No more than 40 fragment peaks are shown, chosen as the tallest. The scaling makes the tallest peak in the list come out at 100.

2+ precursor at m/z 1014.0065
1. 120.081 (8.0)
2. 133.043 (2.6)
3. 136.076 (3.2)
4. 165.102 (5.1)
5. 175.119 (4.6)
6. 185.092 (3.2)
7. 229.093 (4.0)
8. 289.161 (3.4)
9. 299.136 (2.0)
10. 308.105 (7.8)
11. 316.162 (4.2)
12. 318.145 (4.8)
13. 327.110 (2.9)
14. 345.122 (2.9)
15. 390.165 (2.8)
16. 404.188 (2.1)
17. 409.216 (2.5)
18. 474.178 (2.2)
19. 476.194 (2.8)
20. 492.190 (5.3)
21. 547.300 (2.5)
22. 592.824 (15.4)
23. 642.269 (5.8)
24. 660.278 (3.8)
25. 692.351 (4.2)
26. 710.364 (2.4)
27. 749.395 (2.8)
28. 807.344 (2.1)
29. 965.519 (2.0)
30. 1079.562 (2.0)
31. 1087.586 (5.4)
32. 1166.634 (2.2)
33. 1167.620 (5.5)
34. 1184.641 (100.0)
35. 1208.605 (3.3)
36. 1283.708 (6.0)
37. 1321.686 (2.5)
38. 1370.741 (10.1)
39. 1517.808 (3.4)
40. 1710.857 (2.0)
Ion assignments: {"y1+ +R": 175.12, "y5+": 547.30, "y7+ +TT": 749.40, "y10+ +PLQ": 1087.59, "y11+ +P": 1184.64, "y11++": 592.82, "y12+ +V": 1283.71, "y13+ +S": 1370.74, "y14+ +F": 1517.81, "b2+ +FC[Carbamidomethyl]": 308.11, "y11-H2O+": 1166.63, "y11-NH3+": 1167.62, "b4-H2O+": 492.19, "int(PFA)": 316.16, "immonium F": 120.08, "immonium C(cam)": 133.04}
Shortlist:
1. FC[Carbamidomethyl]TTFSVPPLQTTGPFAR, probability 99%
Mods: carbamidomethylation on C2
Precursor error: +0.1 ppm
Intensity explained: 71%
Taxon: Homo sapiens
Neutral mass: 2025.998 Da
Order taken from the database: F1-C2, P9-Q11, G14-A17

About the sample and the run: Origin (species): Homo sapiens. The sample: material: urine; clinical group: healthy; extract: protein fraction (ultrafiltration retentate, digested); fraction: fraction 3-5; method: LC-MS/MS, Q Exactive. Fragmentation was carried out by HCD.